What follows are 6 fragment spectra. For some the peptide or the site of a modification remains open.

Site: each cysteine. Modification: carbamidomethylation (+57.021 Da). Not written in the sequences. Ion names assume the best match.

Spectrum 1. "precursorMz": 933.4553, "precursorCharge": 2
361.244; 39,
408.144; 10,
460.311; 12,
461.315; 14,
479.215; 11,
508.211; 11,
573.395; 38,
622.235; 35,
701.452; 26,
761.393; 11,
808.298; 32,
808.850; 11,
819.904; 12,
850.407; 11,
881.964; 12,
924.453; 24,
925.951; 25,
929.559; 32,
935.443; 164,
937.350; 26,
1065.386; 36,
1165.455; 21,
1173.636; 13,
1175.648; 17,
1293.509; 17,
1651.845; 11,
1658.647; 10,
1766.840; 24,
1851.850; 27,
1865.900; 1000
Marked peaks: 361.24: y2, 460.31: y3, 573.40: y4, 622.24: b5, 701.45: y5, 808.30: b7, 924.45: precursor-18^2, 929.56: y7, 937.35: b8, 1165.46: b10, 1173.64: y9, 1293.51: b11, 1766.84: y14, 1865.90: precursor
Proposed sequence: VEDYDADEEVQLVK[hydroxyisobutyryl]K, probability 90%

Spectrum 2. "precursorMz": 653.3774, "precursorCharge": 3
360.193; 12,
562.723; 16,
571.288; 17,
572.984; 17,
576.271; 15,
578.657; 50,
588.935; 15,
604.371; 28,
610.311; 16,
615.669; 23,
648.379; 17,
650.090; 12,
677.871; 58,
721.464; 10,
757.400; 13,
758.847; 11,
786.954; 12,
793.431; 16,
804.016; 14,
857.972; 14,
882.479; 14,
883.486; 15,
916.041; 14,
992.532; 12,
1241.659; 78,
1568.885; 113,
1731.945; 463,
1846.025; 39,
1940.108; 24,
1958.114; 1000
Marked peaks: 360.19: internal PYV, 604.37: b4, 677.87: y11^2, 857.97: y13-17^2, 1241.66: y10, 1568.89: y12, 1731.95: y13, 1958.11: precursor
Proposed sequence: ILYK[hydroxyisobutyryl]LDDLVRPYVHK, probability 40%

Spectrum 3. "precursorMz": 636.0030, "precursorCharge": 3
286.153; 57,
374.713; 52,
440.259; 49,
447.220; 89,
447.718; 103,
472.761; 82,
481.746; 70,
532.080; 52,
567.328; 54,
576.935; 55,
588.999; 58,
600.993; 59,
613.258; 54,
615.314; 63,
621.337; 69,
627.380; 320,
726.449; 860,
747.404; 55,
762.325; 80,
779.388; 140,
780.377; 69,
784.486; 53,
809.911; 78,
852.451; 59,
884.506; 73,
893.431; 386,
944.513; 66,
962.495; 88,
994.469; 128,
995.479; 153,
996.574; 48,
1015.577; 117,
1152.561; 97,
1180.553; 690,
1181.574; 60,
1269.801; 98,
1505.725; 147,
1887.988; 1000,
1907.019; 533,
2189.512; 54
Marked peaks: 286.15: internal VW, 440.26: b4-17, 447.22: y6^2, 627.38: b6, 726.45: b7, 779.39: y5, 809.91: b13^2, 893.43: y6, 994.47: y7, 995.48: y7 isotope, 1180.55: y8, 1505.73: b12
Proposed sequence: KLQSGLVWTNCW[Dioxidation]LIR, probability 85%

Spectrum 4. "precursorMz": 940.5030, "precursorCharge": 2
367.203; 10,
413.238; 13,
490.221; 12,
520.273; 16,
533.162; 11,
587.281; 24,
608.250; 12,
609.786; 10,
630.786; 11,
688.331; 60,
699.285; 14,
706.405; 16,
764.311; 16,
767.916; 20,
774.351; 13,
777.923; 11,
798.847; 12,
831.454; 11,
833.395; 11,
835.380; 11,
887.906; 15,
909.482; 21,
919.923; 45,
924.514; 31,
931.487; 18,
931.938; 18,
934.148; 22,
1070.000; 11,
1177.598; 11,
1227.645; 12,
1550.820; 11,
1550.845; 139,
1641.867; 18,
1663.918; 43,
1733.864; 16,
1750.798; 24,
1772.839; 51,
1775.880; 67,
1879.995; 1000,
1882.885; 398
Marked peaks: 931.49: precursor-18^2, 1550.85: y13, 1663.92: y14, 1880.00: precursor
Proposed sequence: SEIPTKDVPIVHTETK[hydroxyisobutyryl], probability 30% or SEIPTK[hydroxyisobutyryl]DVPIVHTETK, probability 10%
Same sequence; the site is what is uncertain.

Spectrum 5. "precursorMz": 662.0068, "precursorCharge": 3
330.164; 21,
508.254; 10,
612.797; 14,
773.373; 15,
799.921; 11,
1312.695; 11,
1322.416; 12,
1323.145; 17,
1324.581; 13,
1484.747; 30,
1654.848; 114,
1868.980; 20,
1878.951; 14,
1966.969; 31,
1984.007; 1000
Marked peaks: 330.16: b2, 508.25: y4, 612.80: y10^2, 773.37: y6, 1484.75: y12, 1654.85: y14, 1868.98: y15, 1984.01: precursor
Proposed sequence: DK[hydroxyisobutyryl]GIFLHLSNQHEFGR, probability 40%

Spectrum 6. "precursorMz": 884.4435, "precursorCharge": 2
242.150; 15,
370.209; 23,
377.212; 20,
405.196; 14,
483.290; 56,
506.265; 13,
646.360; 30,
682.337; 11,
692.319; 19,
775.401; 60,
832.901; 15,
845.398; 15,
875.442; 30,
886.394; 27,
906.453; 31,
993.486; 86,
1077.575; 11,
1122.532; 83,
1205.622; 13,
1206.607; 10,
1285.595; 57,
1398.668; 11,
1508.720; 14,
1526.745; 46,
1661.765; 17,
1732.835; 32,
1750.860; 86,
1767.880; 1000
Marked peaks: 242.15: b2, 370.21: b3, 377.21: y3, 483.29: b4, 506.27: y4, 646.36: b5, 692.32: y6, 775.40: b6, 845.40: b7-17, 875.44: precursor-18^2, 906.45: y7, 993.49: y8, 1122.53: y9, 1205.62: b9, 1285.60: y10, 1398.67: y11, 1508.72: y12-18, 1526.75: y12, 1767.88: precursor
Proposed sequence: LQQLYESK[hydroxyisobutyryl]EGETTR, probability 90%

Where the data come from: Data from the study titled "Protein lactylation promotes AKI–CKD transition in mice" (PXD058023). In terms of species, the sample is from Mus musculus. Protease: trypsin. Analysis was carried out on timsTOF Pro. These are deconvoluted peaks, so an ion of higher charge, the precursor included, can appear at its 1+ m/z.